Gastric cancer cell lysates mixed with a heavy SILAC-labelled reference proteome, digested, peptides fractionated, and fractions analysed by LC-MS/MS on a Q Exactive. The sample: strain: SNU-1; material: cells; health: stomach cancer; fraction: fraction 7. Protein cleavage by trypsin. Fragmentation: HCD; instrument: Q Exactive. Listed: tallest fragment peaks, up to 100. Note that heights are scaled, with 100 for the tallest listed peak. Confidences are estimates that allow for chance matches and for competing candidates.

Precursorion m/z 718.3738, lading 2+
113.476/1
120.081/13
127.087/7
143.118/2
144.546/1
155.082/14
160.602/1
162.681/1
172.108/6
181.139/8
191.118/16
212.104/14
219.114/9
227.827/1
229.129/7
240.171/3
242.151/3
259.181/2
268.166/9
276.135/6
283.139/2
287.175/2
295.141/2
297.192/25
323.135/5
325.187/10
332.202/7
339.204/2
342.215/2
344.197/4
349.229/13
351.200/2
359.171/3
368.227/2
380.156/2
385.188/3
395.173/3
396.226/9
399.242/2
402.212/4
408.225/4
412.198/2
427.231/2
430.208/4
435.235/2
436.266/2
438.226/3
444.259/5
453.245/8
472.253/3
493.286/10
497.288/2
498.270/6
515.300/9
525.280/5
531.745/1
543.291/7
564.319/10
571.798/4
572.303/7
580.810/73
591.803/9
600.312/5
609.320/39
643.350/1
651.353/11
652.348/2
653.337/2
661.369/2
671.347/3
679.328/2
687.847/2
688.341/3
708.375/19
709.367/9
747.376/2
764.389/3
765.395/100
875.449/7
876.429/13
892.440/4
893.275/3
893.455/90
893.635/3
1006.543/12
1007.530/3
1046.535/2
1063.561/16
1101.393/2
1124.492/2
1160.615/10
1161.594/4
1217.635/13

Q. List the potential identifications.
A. AFGPGLQGGSAGSPAR(+6.02)
Confidence: 0.99

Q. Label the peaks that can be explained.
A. y1 = 181.139 | y3 = 349.229 | y4 = 436.266 | y5 = 493.286 | y6 = 564.319 | y7 = 651.353 | y8 = 708.375 | y9 = 765.395 | y10 = 893.455 | y11 = 1006.543 | y12 = 1063.561 | y13 = 1160.615 | y13^2 = 580.810 | y14 = 1217.635 | y14^2 = 609.320 | b2 = 219.114 | b3 = 276.135 | b5 = 430.208 | b6 = 543.291 | b7 = 671.347 | y3-17 = 332.202 | y10-18 = 875.449 | y10-17 = 876.429 | y10-18^2 = 438.226 | y12-17 = 1046.535 | y13-17^2 = 572.303 | y14-18^2 = 600.312 | b5-18 = 412.198 | b6-18 = 525.280 | b7-18 = 653.337 | a2 = 191.118 | a5 = 402.212 | a6 = 515.300 | precursor-18^2 = 709.367 | internal GP-28 = 127.087 | internal GP = 155.082 | internal GPG = 212.104 | internal LQ = 242.151 | internal PGL = 268.166 | internal GPGL = 325.187 | internal FGPG = 359.171 | internal PGLQ = 396.226 | internal PGLQG = 453.245 | immonium F = 120.081

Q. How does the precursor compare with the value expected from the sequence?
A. m/z calculated: 718.3728. Resulting error: +1.4 ppm.

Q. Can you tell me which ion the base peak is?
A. The peak at m/z 765.395 belongs to y9, i.e. the last 9 residues (GGSAGSPAR), charge 1+.